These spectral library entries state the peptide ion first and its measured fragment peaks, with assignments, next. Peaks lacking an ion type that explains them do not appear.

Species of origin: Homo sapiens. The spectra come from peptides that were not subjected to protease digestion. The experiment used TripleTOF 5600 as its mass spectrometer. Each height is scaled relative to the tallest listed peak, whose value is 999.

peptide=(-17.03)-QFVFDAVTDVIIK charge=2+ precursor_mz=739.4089
120.079 999 F immonium
129.104 379 y(1)-H2O
316.155 257 internal-VTD
330.181 324 a(3)
358.172 879 b(3)
362.175 315 internal-VFD
373.284 264 y(3)
472.346 275 y(4)
620.273 292 b(5)
688.428 824 y(6)
691.316 225 b(6)
787.497 544 y(7)
858.533 718 y(8)
973.551 498 y(9)
1120.644 436 y(10)
Reliability: secure, 99%